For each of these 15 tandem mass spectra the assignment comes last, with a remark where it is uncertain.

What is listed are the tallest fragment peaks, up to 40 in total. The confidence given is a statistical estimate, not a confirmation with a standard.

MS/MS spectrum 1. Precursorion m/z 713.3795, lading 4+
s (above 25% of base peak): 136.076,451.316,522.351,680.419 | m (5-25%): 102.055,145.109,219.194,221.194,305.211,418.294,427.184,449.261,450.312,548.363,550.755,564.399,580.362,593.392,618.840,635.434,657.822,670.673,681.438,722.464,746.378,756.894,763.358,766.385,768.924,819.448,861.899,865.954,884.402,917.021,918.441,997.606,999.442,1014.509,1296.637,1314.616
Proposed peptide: (+304.21)-ESSNYNTLTPAEELFQSIAK(+304.21) (highly likely, 90%)
Cleavages seen: 6 of 19 | Precursor neutral mass: 2849.489 Da
Labelled peaks: 451.316 (y1), 522.351 (y2), 136.076 (Y immonium), 722.464 (y4), 305.211 (intact tag), 102.055 (E immonium), 1296.637 (b9-H2O), 819.448 (y12++), 768.924 (y11++), 635.434 (y3)

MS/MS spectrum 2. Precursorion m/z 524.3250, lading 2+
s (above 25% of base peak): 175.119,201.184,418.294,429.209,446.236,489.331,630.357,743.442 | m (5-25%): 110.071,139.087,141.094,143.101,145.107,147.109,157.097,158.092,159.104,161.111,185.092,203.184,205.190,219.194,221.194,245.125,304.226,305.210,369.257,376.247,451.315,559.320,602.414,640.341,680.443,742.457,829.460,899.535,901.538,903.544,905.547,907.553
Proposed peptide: (+304.21)-LALPSSR (about even, 60%) or anything else (about even, 40%)
Precursor neutral mass: 1046.635 Da
Labelled peaks: 429.209 (y4-NH3), 630.357 (y6), 446.236 (y4), 175.119 (y1), 489.331 (b2), 418.294 (b1), 305.210 (intact tag), 602.414 (b3), 559.320 (y5), 158.092 (y1-NH3), 245.125 (y2-NH3)

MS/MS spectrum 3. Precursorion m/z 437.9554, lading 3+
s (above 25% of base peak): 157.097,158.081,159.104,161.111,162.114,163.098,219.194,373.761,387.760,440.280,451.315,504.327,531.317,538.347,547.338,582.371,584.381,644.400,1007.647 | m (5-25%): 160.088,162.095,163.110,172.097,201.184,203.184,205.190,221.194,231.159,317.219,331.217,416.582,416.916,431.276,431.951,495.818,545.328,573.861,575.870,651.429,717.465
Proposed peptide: (+304.21)-IGSVISK(+304.21) (less likely, 20%) or (+304.21)-LLSVGSK(+304.21) (less likely, 5%) or anything else (more likely than not, 75%)
More than one peptide fits the precursor and some of the fragments.
Precursor neutral mass: 1310.844 Da
Labelled peaks for the leading candidate: 538.347 (y2), 451.315 (y1), 317.219 (y3-H2O++), 431.951 (p-H2O+++), 651.429 (y3)

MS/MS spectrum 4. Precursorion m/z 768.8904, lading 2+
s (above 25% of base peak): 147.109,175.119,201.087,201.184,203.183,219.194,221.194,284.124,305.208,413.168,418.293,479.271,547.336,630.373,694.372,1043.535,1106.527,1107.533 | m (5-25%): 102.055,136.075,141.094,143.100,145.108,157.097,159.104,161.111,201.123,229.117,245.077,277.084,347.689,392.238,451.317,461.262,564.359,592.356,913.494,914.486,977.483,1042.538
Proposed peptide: (+304.21)-IEM(+15.99)PADELVEA (more likely than not, 70%) or anything else (less likely, 30%)
Precursor neutral mass: 1535.766 Da
Labelled peaks: 201.087 (y2-H2O), 694.372 (b3), 418.293 (b1), 547.336 (b2), 284.124 (internal-PAD), 630.373 (b3-CH4SO), 305.208 (intact tag), 1106.527 (b7), 102.055 (E immonium), 977.483 (b6)

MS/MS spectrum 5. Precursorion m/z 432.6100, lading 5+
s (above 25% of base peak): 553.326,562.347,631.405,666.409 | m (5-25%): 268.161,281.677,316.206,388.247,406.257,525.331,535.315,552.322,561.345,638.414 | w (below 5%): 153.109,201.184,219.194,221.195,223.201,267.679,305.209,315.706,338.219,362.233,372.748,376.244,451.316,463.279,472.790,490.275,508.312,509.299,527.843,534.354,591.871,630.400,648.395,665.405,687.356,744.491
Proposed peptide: none found
Precursor neutral mass: 2158.014 Da

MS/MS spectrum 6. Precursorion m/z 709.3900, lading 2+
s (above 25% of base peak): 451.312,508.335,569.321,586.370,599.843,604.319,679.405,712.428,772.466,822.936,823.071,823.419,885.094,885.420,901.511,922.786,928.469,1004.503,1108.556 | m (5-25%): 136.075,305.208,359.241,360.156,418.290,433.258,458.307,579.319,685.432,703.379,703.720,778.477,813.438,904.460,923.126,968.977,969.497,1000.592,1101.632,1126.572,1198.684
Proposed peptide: none found
Precursor neutral mass: 1416.765 Da

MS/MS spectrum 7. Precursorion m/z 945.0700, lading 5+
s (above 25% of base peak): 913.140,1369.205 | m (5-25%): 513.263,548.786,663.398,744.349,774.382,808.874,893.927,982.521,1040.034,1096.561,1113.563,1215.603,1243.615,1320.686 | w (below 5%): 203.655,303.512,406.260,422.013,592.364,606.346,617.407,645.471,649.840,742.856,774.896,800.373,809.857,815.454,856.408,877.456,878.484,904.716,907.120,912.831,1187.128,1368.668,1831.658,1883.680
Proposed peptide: (+304.21)-TSVATNM(+15.99)AFENELGAQPPLGFFDPLGLVADGDQEK(+304.21)FDR (highly likely, 90%)
Cleavages seen: 16 of 37 | Precursor neutral mass: 4720.314 Da
Labelled peaks: 913.140 (y22+++), 1369.205 (y22++), 982.521 (y15++), 1096.561 (b8), 1215.603 (y19++), 1320.686 (y21++), 1040.034 (y16++), 1113.563 (y17++), 663.398 (b4), 1243.615 (b9), 592.364 (b3), 877.456 (y13++), 878.484 (b6), 406.260 (b1), 1187.128 (y18++), 742.856 (y10++), 649.840 (y8++)

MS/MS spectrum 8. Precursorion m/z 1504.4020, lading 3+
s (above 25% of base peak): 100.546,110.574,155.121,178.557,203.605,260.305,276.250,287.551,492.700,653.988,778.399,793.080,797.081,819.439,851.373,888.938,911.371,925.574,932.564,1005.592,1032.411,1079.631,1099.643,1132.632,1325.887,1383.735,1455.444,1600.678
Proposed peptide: not identified
Precursor neutral mass: 4510.184 Da

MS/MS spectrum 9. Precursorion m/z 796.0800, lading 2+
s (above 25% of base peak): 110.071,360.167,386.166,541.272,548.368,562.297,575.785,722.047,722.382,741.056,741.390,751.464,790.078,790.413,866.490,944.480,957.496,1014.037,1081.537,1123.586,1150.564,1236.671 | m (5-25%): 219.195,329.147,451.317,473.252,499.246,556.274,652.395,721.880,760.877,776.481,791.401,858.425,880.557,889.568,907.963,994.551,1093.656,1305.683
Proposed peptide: unidentified
Precursor neutral mass: 1590.145 Da

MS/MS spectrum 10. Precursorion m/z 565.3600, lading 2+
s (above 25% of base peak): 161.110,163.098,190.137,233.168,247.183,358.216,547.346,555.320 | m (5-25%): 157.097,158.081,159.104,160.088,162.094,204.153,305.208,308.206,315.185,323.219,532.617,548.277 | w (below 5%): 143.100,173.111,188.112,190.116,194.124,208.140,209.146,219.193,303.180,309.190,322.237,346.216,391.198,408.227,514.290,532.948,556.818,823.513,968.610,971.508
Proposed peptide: no reliable match
Precursor neutral mass: 1128.705 Da

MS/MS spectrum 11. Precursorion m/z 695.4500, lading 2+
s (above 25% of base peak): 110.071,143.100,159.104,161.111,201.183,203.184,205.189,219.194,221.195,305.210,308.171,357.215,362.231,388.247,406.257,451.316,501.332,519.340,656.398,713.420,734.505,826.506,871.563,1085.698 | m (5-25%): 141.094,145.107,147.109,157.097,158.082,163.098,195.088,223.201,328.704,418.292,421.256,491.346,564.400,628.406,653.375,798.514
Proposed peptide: (+304.21)-TIHGLLK(+304.21) (highly likely, 95%)
Cleavages seen: 6 of 6 | Precursor neutral mass: 1388.885 Da
Labelled peaks: 406.257 (b1), 451.316 (y1), 519.340 (b2), 110.071 (H immonium), 871.563 (y5), 357.215 (b4++), 713.420 (b4), 656.398 (b3), 734.505 (y4), 826.506 (b5), 308.171 (internal-IHG), 501.332 (b2-H2O), 305.210 (intact tag), 564.400 (y2), 421.256 (internal-IHGL), 798.514 (a5), 628.406 (a3), 491.346 (a2), 195.088 (internal-HG)

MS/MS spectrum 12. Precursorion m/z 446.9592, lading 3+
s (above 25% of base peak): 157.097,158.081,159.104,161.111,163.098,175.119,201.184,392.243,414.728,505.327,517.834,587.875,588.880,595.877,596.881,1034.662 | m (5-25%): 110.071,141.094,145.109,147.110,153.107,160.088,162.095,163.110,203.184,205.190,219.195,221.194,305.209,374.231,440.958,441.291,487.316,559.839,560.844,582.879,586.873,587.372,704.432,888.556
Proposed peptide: no peptide assigned
Precursor neutral mass: 1337.856 Da

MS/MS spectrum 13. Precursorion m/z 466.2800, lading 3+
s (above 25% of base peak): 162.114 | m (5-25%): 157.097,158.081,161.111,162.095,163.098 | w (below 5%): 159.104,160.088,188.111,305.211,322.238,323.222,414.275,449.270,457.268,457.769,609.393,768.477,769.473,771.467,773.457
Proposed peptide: unknown
Precursor neutral mass: 1395.818 Da

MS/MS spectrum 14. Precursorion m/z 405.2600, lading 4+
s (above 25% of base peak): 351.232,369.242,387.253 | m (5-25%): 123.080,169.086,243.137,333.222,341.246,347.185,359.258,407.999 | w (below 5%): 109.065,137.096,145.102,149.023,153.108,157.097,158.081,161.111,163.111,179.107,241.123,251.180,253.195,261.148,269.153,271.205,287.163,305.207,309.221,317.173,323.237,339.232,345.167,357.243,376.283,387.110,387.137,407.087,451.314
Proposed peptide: none found
Precursor neutral mass: 1617.011 Da

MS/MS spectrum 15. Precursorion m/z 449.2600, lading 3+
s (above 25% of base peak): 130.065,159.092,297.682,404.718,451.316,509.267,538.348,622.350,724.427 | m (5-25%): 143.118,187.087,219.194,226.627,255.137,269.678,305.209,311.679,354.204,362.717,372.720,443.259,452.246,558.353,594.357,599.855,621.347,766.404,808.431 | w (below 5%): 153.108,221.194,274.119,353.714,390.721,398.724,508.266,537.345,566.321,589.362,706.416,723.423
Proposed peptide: unidentified
Precursor neutral mass: 1344.758 Da

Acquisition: Derived from Phaeodactylum tricornutum. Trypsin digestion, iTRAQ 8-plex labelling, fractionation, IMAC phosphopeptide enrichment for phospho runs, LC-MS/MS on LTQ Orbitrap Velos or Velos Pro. Peptides were generated by digestion with trypsin. The instrument used was LTQ Orbitrap Velos.